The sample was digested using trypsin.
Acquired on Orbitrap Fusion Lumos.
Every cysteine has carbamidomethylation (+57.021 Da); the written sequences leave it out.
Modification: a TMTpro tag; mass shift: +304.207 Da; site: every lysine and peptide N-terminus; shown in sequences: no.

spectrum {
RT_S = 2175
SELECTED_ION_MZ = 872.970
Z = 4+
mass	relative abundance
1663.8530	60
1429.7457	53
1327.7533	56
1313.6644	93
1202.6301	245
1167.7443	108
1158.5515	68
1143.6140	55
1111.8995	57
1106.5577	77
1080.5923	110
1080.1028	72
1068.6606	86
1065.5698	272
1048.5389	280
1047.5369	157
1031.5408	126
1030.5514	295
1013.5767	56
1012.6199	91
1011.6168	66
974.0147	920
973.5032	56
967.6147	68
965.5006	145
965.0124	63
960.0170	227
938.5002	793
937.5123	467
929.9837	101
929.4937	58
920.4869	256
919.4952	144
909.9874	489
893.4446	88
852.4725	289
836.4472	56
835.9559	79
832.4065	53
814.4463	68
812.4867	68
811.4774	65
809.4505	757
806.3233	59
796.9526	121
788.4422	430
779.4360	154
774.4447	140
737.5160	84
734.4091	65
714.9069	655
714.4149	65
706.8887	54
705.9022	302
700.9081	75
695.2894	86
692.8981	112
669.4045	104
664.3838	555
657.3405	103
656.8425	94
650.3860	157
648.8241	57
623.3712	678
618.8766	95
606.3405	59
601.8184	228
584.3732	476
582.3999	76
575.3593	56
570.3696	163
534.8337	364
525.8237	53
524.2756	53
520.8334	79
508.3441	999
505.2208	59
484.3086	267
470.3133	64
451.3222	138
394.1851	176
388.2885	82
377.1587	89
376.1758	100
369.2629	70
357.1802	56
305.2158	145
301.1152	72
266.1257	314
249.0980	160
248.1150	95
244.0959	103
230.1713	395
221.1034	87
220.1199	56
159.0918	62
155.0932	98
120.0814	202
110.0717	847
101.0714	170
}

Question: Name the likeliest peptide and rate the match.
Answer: KTETVCTFQDGALVQHQQWDGK, very strong, 99%

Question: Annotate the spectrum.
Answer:
* 451.3222 = y1+
* 508.3441 = y2+
* 623.3712 = y3+
* 809.4505 = y4+
* 937.5123 = y5+
* 1065.5698 = y6+
* 1202.6301 = y7+
* 601.8184 = y7++
* 1429.7457 = y9+
* 835.9559 = y12++
* 737.5160 = b1+
* 369.2629 = b1++
* 967.6147 = b3+
* 484.3086 = b3++
* 1068.6606 = b4+
* 534.8337 = b4++
* 584.3732 = b5++
* 1327.7533 = b6+
* 664.3838 = b6++
* 714.9069 = b7++
* 788.4422 = b8++
* 852.4725 = b9++
* 909.9874 = b10++
* 938.5002 = b11++
* 974.0147 = b12++
* 1030.5514 = b13++
* 1080.1028 = b14++
* 606.3405 = y3-NH3+
* 919.4952 = y5-H2O+
* 920.4869 = y5-NH3+
* 1048.5389 = y6-NH3+
* 1313.6644 = y8-NH3+
* 656.8425 = y8-H2O++
* 657.3405 = y8-NH3++
* 525.8237 = b4-H2O++
* 575.3593 = b5-H2O++
* 705.9022 = b7-H2O++
* 779.4360 = b8-H2O++
* 929.4937 = b11-H2O++
* 929.9837 = b11-NH3++
* 965.0124 = b12-H2O++
* 965.5006 = b12-NH3++
* 244.0959 = int(QD)
* 266.1257 = int(QH)
* 301.1152 = int(QDG)
* 357.1802 = int(DGAL)
* 394.1851 = int(QHQ)
* 101.0714 = imm(Q)
* 110.0717 = imm(H)
* 120.0814 = imm(F)
* 159.0918 = imm(W)
* 305.2158 = cleaved tag

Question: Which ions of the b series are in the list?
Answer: b1, b3, b4, b5, b6, b7, b8, b9, b10, b11, b12, b13 and b14.